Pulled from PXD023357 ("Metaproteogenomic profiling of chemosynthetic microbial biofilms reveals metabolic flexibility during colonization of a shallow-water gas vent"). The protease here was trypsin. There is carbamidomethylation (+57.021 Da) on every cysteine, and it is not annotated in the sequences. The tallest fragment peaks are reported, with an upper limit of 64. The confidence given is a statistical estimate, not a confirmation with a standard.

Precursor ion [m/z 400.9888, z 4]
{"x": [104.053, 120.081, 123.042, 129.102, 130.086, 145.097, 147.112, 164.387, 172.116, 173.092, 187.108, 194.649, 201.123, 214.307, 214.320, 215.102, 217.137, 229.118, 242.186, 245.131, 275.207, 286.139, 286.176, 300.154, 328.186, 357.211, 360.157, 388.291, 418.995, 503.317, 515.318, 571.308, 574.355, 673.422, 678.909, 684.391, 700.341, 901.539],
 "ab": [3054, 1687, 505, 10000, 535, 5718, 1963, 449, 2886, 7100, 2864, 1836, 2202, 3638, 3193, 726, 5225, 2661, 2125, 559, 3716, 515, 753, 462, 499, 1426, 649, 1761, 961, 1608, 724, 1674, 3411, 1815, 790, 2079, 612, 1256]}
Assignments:
129.102	y1-18
217.137	a2
275.207	y2
574.355	y5
104.053	imm. M
147.112	y1
194.649	y3^2
673.422	y6
388.291	y3
503.317	y4
357.211	LKD internal
901.539	y8
678.909	y12^2
515.318	y9^2
360.157	b3
245.131	b2
130.086	y1-17
286.139	VAD internal
328.186	IDV internal
300.154	ADI internal
Candidates, best first:
- MIDVLKDIVADIKK: near certain
Elemental formula: C72H129N17O21S
Monoisotopic mass: 1599.9270 Da
Mass error: -0.5 ppm
Share of listed intensity explained: 50%
Stretches of unproven order: M1-I2, V4-L5, D7-I8